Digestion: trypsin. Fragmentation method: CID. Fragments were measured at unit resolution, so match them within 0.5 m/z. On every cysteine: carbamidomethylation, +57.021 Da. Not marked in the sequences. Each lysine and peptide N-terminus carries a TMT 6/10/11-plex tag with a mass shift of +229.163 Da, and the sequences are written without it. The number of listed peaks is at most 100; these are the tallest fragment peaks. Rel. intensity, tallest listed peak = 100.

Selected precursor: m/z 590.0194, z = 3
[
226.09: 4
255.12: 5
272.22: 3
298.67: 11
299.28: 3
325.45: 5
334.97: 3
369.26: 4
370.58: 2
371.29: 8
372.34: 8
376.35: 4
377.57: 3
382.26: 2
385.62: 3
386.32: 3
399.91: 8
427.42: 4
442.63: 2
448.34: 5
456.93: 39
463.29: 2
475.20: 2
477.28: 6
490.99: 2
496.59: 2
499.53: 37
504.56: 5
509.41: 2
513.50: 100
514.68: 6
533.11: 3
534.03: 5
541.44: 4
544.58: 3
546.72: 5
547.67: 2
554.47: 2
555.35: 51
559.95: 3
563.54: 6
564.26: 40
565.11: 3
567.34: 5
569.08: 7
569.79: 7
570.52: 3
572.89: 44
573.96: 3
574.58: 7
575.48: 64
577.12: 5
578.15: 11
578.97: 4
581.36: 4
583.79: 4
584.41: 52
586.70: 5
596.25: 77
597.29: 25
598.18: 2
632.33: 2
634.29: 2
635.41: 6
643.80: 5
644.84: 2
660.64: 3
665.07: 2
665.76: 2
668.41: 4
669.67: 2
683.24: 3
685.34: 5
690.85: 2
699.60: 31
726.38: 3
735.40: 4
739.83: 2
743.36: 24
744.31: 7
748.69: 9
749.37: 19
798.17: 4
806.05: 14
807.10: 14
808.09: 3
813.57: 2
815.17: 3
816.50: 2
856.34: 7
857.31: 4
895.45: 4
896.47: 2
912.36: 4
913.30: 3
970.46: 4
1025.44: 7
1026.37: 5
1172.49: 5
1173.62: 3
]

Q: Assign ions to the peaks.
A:
y2: 272.22
y3: 371.29
y4: 499.53
y5: 596.25
y5(2+): 298.67
y6: 743.36
y8: 970.46
b1: 386.32
b4: 685.34
b5(2+): 399.91
b6: 912.36
b6(2+): 456.93
b7: 1025.44
b7(2+): 513.50
b10(2+): 699.60
b11(2+): 749.37
y5 13C: 597.29
y6 13C: 744.31
b6 13C: 913.30
b7 13C: 1026.37

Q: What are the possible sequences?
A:
  RPTTLNLFPQVPR, 99%

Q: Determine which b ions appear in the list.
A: b1, b4, b5, b6, b7, b10 and b11.

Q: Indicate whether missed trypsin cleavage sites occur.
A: It has none.

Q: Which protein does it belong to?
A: C-Jun-amino-terminal kinase-interacting protein 1 (Mapk8ip1, Q9WVI9), residues 156 to 168.